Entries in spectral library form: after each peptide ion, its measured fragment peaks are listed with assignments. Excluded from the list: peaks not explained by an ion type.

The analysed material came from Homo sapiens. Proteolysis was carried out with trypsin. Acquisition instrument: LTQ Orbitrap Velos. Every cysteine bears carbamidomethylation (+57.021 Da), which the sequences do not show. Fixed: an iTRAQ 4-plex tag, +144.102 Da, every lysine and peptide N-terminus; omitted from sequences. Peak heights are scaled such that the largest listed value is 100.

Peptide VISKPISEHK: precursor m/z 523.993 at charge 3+
110.072	47	immonium H
145.109	56	intact tag
244.179	12	b1
291.217	100	y1
358.751	25	b4(2+)
428.277	28	y2
463.821	12	b6(2+)
539.314	79	y3-H2O
607.365	21	y8(2+)
644.353	26	y4
663.907	35	y9(2+)
854.490	28	y6
Confidence: confident

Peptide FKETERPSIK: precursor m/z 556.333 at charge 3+
145.109	34	intact tag
291.216	73	y1
292.179	10	b1
294.697	15	y4(2+)
347.214	9	b3(2+)
372.747	32	y5(2+)
404.301	19	y2
462.259	13	b5(2+)
487.792	50	y7(2+)
491.333	18	y3
531.797	24	b6-NH3(2+)
540.310	57	b6(2+)
550.331	25	parent-H2O(3+)
550.661	93	parent-NH3(3+)
552.314	12	y8(2+)
564.379	9	b2
570.374	7	y4-H2O
588.386	100	y4
632.349	7	b8(2+)
688.414	40	y9(2+)
693.419	23	b3
727.467	7	y5-NH3
923.516	11	b5
Confidence: confident